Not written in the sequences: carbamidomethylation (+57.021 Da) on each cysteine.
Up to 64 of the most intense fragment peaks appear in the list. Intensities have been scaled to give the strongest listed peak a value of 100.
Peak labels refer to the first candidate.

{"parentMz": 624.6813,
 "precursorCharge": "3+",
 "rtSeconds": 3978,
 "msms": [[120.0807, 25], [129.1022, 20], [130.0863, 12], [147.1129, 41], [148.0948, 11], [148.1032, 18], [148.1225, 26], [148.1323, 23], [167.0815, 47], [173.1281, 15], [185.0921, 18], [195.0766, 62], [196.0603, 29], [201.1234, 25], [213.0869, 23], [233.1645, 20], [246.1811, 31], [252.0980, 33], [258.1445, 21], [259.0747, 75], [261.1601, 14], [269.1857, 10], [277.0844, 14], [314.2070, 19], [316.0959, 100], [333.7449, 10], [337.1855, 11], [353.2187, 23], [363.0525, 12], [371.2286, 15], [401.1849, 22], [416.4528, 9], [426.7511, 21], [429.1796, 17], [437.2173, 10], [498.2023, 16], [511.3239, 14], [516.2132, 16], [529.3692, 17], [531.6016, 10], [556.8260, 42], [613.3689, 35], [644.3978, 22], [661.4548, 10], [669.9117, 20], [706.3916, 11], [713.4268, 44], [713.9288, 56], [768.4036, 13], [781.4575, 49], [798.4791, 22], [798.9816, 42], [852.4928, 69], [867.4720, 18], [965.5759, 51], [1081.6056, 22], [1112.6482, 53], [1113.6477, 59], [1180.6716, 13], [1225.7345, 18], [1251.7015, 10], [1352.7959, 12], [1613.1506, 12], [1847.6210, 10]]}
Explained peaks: 120.0807 F immonium | 129.1022 y1-18 | 130.0863 y1-17 | 147.1129 y1 | 173.1281 y3^2 | 201.1234 int(LS) | 213.0869 b2-64 | 233.1645 int(IF-28) | 246.1811 y2 | 258.1445 int(GLS) | 259.0747 b2-18 | 261.1601 int(IF) | 277.0844 b2 | 314.2070 int(LSL) | 316.0959 b3-18 | 371.2286 int(GLSL) | 426.7511 y8^2 | 429.1796 b4-18 | 437.2173 int(IAHD) | 516.2132 b5-18 | 529.3692 y5 | 556.8260 y10^2 | 613.3689 y11^2 | 644.3978 y6 | 669.9117 y12^2 | 713.4268 y13^2 | 713.9288 y13^2 isotope | 781.4575 y7 | 798.4791 y15^2 | 798.9816 y15^2 isotope | 852.4928 y8 | 965.5759 y9 | 1112.6482 y10 | 1113.6477 y10 isotope | 1225.7345 y11
Candidate peptides: {"EM[Oxidation]GLSLIFIAHDLAVVK": 0.99}
Calculated monoisotopic mass: 1871.0227 Da
Mass error: -0.3 ppm
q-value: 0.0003
Protein: Oligopeptide transport ATP-binding protein OppF (oppF, P77737)
Protein positions: 213-229
Residues the ladder does not order: E1-M2, G3-L4, L13-A14

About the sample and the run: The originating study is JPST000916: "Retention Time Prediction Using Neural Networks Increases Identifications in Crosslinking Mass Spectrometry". Sample source (organism): Escherichia coli. Recorded for this sample: material: Fanconi anaemia monoubiquitin ligase complex; extract: SCX fractionation; fraction: SCX 25 to 28. Protease: trypsin. Analysis was carried out on Q Exactive.